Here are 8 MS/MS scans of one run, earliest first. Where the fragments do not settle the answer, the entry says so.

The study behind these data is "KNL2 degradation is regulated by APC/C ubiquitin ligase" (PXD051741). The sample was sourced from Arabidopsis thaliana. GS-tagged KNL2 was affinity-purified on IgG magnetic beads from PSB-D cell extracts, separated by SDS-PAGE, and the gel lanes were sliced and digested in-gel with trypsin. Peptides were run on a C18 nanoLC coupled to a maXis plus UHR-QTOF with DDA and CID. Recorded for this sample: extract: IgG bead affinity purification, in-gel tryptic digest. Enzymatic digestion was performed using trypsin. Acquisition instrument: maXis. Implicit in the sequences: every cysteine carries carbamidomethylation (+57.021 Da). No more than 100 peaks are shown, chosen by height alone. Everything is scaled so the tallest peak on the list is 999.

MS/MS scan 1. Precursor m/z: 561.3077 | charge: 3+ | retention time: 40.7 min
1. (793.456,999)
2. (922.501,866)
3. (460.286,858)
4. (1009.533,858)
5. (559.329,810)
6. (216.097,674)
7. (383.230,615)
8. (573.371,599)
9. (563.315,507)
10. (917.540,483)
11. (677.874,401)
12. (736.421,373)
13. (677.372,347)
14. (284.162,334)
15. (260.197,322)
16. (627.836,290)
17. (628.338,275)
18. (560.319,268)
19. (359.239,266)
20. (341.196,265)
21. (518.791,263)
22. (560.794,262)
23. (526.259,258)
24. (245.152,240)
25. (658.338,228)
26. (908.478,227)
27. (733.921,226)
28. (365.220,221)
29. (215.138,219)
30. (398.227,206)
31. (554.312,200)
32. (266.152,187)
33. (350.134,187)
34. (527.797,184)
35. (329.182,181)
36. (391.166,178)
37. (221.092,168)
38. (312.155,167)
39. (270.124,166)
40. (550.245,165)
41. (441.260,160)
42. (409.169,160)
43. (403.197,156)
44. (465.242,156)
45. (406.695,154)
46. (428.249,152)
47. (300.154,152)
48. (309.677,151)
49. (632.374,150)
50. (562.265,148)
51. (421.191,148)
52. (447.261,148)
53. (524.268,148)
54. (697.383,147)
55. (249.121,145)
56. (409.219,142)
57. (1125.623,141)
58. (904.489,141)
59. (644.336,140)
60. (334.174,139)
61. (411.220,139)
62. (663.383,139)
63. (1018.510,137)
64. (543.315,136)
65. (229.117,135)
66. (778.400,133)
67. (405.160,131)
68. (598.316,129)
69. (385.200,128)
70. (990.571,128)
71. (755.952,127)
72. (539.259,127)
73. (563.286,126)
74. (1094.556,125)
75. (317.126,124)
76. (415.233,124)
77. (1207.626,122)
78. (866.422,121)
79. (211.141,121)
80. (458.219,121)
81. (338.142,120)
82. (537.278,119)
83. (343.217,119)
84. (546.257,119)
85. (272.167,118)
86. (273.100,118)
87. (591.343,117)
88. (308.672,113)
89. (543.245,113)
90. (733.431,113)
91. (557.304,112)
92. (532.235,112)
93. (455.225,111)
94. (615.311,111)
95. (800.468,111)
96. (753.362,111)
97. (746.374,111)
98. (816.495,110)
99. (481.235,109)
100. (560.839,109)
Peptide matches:
- TNIVEAHTQVESLLK | almost certain, 99%
Modifications: none; Cleavages seen: 7 of 14; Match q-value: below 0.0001; Order taken from the database: T1-N2, T8-L13, L14-K15
Ion assignments:
b2: 216.097
y2: 260.197
internal VEA: 300.154
b3-NH3: 312.155
b3: 329.182
internal EAH: 338.142
b4-NH3: 411.220
b4: 428.249
y9-H2O(2+): 518.791
y9(2+): 527.797
y10-H2O(2+): 554.312
y10(2+): 563.315
y11(2+): 627.836
y11(2+) M+1: 628.338
y12(2+): 677.372
y12(2+) M+1: 677.874
y13(2+): 733.921
y8: 917.540
y10: 1125.623
Probably co-isolated: LSEGYLTLAR [z=2] - y3 359.239, y4 460.286, y5 573.371, y7 793.456, y8 922.501, y9 1009.533

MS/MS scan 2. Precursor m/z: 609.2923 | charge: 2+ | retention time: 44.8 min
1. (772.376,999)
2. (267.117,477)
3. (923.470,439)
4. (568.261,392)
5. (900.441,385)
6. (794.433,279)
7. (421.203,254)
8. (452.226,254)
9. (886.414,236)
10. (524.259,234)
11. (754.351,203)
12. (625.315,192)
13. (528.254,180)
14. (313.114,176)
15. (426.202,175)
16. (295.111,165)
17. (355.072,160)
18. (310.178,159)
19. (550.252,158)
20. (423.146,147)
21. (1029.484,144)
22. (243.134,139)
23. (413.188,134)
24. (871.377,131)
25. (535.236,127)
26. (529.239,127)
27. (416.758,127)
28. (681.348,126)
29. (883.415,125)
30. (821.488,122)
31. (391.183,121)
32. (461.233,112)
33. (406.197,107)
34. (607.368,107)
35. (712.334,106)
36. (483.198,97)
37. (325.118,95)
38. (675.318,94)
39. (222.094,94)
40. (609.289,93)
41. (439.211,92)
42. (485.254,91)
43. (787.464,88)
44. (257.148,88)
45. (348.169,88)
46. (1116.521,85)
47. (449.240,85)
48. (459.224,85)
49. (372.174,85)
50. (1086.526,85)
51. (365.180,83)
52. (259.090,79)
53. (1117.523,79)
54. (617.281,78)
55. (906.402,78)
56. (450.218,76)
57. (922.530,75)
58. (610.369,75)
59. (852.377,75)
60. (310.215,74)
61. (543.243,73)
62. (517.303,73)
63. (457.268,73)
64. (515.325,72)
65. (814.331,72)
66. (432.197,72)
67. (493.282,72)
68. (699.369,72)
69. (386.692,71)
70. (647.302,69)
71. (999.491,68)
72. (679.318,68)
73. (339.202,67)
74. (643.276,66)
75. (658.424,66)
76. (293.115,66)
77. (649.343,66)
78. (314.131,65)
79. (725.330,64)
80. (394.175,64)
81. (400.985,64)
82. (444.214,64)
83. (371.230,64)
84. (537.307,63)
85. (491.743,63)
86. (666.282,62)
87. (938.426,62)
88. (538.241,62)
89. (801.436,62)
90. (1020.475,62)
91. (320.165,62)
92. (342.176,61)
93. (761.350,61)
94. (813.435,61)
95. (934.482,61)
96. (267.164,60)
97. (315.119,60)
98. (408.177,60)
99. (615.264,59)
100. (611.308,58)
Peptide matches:
- MYELIEEYK | almost certain, 99%
Modifications: none; Cleavages seen: 7 of 8; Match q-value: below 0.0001; Order taken from the database: Y8-K9
Ion assignments:
a2: 267.117
b2: 295.111
y2: 310.178
internal IEE: 372.174
internal YEL: 406.197
y3-H2O: 421.203
y3: 439.211
internal IEEY: 535.236
y4-H2O: 550.252
y4: 568.261
prec(2+): 609.289
y5: 681.348
b6-H2O: 761.350
y6: 794.433
y7: 923.470
y8: 1086.526

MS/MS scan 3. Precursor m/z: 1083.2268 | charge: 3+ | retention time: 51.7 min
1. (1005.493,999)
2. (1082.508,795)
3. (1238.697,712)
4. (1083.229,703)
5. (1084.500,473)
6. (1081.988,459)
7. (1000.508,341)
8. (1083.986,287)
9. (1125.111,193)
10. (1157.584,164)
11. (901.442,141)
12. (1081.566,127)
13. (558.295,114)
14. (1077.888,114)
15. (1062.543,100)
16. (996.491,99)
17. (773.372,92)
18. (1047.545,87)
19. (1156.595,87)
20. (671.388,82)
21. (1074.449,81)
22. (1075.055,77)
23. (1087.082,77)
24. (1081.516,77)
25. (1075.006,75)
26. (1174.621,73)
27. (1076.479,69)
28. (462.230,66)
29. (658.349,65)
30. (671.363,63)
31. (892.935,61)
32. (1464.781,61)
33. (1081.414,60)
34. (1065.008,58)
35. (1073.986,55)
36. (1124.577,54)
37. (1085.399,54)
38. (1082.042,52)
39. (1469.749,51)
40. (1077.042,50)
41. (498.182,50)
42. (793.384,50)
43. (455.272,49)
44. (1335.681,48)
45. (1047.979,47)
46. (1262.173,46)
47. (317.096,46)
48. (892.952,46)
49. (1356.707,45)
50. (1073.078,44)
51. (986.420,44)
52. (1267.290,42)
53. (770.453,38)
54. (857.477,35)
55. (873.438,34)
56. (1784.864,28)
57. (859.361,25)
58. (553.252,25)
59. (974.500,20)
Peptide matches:
- SPAVVSEKDVLIPEPSENTVGVVQDPVSAER | highly likely, 90%
Modifications: none; Cleavages seen: 10 of 30; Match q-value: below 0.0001; Order taken from the database: S1-I12, P13-E14, P15-N18, T19-V20, P26-V27, S28-R31
Ion assignments:
y4: 462.230
y6: 658.349
y7: 773.372
y8: 901.442
y19-H2O(2+): 996.491
y9: 1000.508
y19(2+): 1005.493
b21(2+): 1075.055
y10-H2O: 1081.566
prec(3+): 1083.229
b22(2+): 1124.577
y11: 1156.595
b12: 1238.697
b26-NH3(2+): 1335.681
y13: 1356.707
b14: 1464.781

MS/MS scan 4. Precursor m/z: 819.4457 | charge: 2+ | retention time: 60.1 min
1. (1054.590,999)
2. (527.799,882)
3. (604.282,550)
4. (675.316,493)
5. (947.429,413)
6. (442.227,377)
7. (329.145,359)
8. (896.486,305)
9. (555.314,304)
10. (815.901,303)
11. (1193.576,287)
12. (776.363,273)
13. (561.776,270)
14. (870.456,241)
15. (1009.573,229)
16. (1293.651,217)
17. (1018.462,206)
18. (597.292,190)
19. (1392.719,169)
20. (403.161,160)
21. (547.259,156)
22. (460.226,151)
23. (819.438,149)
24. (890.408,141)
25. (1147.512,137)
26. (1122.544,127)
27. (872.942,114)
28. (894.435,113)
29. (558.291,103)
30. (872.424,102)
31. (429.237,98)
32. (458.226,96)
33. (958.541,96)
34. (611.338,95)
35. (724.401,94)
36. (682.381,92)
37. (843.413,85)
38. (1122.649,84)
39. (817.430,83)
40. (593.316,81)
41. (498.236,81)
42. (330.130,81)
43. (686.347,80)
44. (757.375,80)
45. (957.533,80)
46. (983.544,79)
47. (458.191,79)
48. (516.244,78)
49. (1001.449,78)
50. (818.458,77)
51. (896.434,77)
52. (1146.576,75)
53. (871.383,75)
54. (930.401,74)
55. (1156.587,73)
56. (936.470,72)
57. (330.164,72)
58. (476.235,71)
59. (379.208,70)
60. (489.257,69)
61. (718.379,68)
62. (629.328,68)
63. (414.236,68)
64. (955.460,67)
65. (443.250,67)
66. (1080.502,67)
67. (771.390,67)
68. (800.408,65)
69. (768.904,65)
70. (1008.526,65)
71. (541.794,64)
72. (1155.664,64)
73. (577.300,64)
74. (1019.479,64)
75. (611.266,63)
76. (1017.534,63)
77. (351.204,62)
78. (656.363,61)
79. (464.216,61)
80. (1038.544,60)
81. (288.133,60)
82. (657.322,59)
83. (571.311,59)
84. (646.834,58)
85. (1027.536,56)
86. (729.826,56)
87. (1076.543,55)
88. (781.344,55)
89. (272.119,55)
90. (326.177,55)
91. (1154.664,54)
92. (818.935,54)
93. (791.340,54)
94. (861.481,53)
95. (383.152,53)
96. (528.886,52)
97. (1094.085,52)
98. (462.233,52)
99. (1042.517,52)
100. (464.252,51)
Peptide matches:
- TWDLLLPIHVSTDK | highly likely, 90%
Modifications: none; Cleavages seen: 6 of 13; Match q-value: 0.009; Order taken from the database: T1-W2, P7-I8, H9-K14
Ion assignments:
b2: 288.133
b3: 403.161
b4-H2O: 498.236
b4: 516.244
b5: 629.328
y6: 686.347
b6-H2O: 724.401
y8: 896.486
y9: 1009.573
y10: 1122.649
Probably co-isolated: AEQLITDVLQEAEAGNTAGSGGGGGR [z=3] - b3 329.145, b4 442.227, y6 460.226, y7 547.259, b5 555.314, y8 604.282, b6 656.363, y9 675.316, b7 771.390, y10 776.363, b8 870.456, y11 890.408, y12 947.429, b9 983.544, y13 1018.462, y14 1147.512

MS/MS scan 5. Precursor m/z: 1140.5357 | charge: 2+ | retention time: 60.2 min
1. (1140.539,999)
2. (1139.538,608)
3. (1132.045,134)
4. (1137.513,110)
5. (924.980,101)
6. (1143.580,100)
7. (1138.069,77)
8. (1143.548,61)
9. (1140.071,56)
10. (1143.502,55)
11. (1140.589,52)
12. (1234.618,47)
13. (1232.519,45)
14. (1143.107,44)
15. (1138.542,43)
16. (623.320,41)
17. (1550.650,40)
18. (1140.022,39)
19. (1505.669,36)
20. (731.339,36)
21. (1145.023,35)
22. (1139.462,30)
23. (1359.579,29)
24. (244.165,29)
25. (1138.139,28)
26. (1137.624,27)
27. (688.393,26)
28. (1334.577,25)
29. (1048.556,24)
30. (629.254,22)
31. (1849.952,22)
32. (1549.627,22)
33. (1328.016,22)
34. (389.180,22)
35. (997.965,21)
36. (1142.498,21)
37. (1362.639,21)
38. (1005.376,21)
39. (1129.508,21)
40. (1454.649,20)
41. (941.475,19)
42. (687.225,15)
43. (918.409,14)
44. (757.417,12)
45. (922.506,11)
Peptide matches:
- ADVGPYGAWEGETPQVFMTPK | highly likely, 90%
Modifications: none; Cleavages seen: 6 of 20; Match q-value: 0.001; Order taken from the database: A1-V3, G4-A8, W9-E10, G11-E12, T13-V16, F17-T19, P20-K21
Ion assignments:
y2: 244.165
internal PYGA: 389.180
y5: 623.320
b8: 731.339
y18(2+): 997.965
y9: 1048.556
prec(2+): 1140.539
b12: 1232.519
y11: 1234.618

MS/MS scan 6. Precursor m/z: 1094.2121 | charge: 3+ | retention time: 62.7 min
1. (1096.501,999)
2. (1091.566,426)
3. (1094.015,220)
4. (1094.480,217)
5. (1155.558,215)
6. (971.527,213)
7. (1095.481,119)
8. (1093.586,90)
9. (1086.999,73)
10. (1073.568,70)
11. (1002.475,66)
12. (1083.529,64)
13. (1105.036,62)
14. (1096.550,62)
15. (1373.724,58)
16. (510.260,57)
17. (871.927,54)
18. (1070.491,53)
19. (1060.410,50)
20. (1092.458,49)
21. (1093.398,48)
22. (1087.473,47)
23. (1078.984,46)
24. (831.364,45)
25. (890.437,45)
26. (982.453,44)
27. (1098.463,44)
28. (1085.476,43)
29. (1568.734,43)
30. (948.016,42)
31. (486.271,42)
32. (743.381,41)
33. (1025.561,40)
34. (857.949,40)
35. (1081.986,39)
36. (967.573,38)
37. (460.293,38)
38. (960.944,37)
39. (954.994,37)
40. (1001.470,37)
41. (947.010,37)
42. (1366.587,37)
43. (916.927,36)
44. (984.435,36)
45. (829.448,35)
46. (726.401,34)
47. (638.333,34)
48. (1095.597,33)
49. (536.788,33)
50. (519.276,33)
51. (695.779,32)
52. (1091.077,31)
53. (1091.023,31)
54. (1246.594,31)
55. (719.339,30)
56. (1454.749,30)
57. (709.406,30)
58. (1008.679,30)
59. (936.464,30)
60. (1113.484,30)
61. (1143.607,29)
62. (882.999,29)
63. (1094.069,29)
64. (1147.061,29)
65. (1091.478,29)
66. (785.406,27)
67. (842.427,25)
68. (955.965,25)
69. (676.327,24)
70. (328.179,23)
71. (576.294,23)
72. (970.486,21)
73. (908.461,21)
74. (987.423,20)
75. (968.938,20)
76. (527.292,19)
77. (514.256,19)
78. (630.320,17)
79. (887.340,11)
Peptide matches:
- HISPLNSIDDFNDVGPSVVMATPGGLQSGLSR | about even, 60%
Ion assignments:
y10(2+): 486.271
y11(2+): 536.788
y6-NH3: 630.320
y10: 971.527
b21(2+): 1105.036
y12: 1143.607
b22(2+): 1155.558
y14: 1373.724

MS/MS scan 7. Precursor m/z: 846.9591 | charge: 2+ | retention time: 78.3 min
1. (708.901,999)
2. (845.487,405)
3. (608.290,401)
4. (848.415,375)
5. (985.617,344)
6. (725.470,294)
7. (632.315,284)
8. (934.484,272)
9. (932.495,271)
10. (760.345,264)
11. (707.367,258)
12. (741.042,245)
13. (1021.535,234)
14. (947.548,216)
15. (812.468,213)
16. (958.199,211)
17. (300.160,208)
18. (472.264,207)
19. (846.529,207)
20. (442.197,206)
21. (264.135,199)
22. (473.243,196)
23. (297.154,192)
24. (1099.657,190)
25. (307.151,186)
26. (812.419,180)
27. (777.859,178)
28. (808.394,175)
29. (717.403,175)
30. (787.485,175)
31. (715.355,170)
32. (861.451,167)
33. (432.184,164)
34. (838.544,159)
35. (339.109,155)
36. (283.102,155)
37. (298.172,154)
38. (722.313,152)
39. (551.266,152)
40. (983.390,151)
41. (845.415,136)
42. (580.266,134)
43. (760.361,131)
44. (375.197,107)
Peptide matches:
- EFPGYNFIGLIIGPR | highly likely, 90%
Modifications: none; Cleavages seen: 5 of 14; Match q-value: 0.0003; Order taken from the database: E1-F2, P3-Y5, G9-R15
Ion assignments:
internal PGYN: 432.184
y13(2+): 708.901
y7: 725.470
y8: 838.544
y9: 985.617
y10: 1099.657

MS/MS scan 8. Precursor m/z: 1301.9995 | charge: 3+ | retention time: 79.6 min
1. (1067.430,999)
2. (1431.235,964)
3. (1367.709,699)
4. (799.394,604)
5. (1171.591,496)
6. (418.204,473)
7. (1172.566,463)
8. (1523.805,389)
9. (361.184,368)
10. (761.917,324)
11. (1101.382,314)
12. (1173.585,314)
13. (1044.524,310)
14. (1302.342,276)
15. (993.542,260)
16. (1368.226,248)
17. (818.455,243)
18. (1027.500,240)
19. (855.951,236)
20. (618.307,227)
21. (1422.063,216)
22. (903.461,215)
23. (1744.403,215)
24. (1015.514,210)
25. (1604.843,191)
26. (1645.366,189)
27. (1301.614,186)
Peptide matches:
- ENISNAAVMIQPSLTTYSFNSLPQPALLDVASIGADR | about even, 60%
Ion assignments:
y3: 361.184
y4: 418.204
y15(2+): 761.917
b8: 799.394
y16(2+): 818.455
y9: 903.461
b11: 1171.591
y27(2+): 1431.235